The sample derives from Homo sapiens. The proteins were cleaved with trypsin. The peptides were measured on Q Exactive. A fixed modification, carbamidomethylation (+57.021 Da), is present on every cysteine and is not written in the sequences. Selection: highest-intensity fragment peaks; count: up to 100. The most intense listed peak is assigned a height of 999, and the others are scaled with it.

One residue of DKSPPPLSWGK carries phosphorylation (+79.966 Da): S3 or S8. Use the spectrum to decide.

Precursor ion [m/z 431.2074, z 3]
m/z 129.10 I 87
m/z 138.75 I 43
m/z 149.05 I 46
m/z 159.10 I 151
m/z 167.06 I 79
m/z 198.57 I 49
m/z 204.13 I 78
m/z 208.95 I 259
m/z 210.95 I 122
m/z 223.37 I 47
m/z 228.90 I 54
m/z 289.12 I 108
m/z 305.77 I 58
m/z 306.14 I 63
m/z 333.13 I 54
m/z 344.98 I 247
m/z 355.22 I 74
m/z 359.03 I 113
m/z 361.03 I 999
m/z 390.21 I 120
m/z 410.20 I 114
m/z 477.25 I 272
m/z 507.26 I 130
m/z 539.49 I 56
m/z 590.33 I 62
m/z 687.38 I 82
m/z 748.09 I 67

The assignment to S3 agrees with y4 at 477.25, y5 at 590.33 and y6 at 687.38, while the assignment to S8 does not. The site is S3, that is, DKS[+79.9663]PPPLSWGK.

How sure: secure, 99%
Annotated peaks:
m/z 204.13: y2
m/z 390.21: y3
m/z 477.25: y4
m/z 590.33: y5
m/z 687.38: y6
m/z 129.10: y1-H2O
m/z 410.20: b4-H3PO4
m/z 507.26: b5-H3PO4